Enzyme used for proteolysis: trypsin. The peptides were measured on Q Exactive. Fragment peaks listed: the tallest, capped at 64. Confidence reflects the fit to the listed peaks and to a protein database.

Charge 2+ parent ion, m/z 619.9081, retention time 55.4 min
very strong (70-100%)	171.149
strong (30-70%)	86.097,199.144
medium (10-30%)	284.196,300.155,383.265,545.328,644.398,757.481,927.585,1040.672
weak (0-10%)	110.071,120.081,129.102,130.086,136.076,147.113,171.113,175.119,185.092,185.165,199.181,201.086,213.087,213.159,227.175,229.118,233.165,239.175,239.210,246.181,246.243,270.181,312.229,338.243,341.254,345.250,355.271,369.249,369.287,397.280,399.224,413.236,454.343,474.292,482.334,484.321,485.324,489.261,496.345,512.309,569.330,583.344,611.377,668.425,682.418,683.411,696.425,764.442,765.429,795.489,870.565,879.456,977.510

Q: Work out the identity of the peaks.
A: 147.113 [y1 +K], 246.181 [y2 +V], 345.250 [y3 +V], 474.292 [y4 +E], 545.328 [y5 +A], 644.398 [y6 +V], 757.481 [y7 +I], 870.565 [y8 +L], 927.585 [y9 +G], 1040.672 [y10 +L], 199.144 [b2 +VV], 312.229 [b3 +L], 369.249 [b4 +G], 482.334 [b5 +L], 129.102 [y1-H2O], 130.086 [y1-NH3], 171.149 [a2], 341.254 [a4], 171.113 [int LG], 185.165 [int VL-CO], 199.181 [int LI-CO], 201.086 [int AE], 213.159 [int VL], 227.175 [int LI], 229.118 [int EV], 270.181 [int VLG], 284.196 [int LGL], 300.155 [int VAE], 383.265 [int VLGL], 397.280 [int LGLI], 399.224 [int VAEV], 413.236 [int IVAE], 86.097 [immonium L/I]

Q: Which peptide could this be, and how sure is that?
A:
- VVLGLIVAEVVK: near certain, 99%